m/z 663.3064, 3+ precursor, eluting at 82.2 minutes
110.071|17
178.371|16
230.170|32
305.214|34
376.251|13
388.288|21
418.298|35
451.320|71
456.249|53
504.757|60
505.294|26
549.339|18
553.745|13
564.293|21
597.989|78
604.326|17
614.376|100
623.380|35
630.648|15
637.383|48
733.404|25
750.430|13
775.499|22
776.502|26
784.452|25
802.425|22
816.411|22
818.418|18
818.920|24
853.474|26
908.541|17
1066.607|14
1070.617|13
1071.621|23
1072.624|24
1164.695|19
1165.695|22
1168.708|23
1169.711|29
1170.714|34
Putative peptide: (tmtpro)-AEIDS(ph)HS(ph)FGEK(tmtpro)
Estimated confidence: very strong, 99%
Modifications: a TMTpro tag on the N-terminus, phosphorylation on S5, phosphorylation on S7 and a TMTpro tag on K11
Error: -0.6 ppm
Bond coverage: 6 of 10
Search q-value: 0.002
Protein: BCL2/adenovirus E1B 19 kDa protein-interacting protein 3 (Bnip3, O55003)
Protein positions: 73-83
Species: Mus musculus
Observed mass: 1986.897 Da
Order not fixed by the main ion series: I3-D4, S5-S7, G9-E10
Annotated peaks: y1 451.320 | y3 637.383 | intact tag 305.214 | b2 505.294 | y5-H3PO4 853.474 | y4 784.452 | b4 733.404 | b5-H3PO4 802.425 | immonium H 110.071 | prec-H3PO4+++ 630.648 | b7-H3PO4++ 553.745 | b1 376.251

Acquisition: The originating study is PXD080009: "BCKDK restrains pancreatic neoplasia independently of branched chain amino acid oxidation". Taxon: Mus musculus. Mouse pancreas tissue from a KRAS G12D PanIN model was analysed to study the role of BCKDK and BCKDH complex loss in pancreatic neoplasia. Phosphopeptides were enriched and quantified with TMT 16-plex labelling. The protease here was trypsin. Mass spectrometer: Orbitrap Fusion Lumos. Fragmentation method: HCD.